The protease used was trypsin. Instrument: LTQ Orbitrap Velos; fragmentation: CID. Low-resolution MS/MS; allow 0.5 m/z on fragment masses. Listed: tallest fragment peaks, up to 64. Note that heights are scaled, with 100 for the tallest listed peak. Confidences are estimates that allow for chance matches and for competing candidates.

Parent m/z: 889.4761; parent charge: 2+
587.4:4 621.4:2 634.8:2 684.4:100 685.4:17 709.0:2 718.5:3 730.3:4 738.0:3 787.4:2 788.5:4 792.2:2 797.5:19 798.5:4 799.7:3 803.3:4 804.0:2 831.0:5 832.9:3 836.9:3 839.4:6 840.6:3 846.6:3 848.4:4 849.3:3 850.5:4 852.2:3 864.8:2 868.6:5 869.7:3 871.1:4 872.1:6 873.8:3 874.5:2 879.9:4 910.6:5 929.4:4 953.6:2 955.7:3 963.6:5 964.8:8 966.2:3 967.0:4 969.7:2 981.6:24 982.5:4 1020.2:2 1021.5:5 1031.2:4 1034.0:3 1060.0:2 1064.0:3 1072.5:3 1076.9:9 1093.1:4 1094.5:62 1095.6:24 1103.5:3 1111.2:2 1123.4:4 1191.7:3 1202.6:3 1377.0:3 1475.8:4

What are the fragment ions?
587.4 -> y5 | 684.4 -> y6 +P | 797.5 -> y7 +I | 910.6 -> y8 +L | 1202.6 -> y10 +YE | 868.6 -> b7 | 981.6 -> b8 +L | 1094.5 -> b9 +I | 1191.7 -> b10 +P | 1475.8 -> b13 +GQV | 850.5 -> b7-H2O | 963.6 -> b8-H2O | 953.6 -> a8 | 685.4 -> y6 13C | 798.5 -> y7 13C | 869.7 -> b7 13C | 982.5 -> b8 13C | 1095.6 -> b9 13C

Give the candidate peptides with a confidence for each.
SFIVEYELIPGQVQR
Est. probability: 0.99
Competing matches: nothing close

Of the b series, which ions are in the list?
b7, b8, b9, b10 and b13.